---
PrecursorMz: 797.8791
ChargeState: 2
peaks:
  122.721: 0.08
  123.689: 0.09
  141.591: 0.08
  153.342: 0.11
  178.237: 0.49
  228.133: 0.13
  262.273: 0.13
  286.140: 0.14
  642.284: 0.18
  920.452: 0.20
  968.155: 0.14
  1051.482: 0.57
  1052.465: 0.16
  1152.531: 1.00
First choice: LNNTTMNNTLDSTR (90%)
Mods: none
Mass error: +1.2 ppm
Cleavages seen: 4 of 13
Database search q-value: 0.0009
Protein match: Transcription factor stalky-like (LOC113495081, A0A7E5VME2)
Position in protein: 740-753
Protein's organism: Trichoplusia ni
Measured neutral mass: 1593.744 Da
Stretches of unproven order: L1-N2, N3-T4, N7-R14
Peak identities:
mz,ion
920.452,y8+
1051.482,y9+
1152.531,y10+
228.133,b2+

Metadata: The study covers Spodoptera frugiperda and Trichoplusia ni. Experimental condition: strain: High Five; material: cells; extract: tryptic peptides, high pH reversed-phase prefractionated; method: MaxQuant Andromeda peak list, HCD FTMS. The digesting enzyme was trypsin. Peaks come from MaxQuant's processed lists, in which most multiply charged fragments are given as 1+.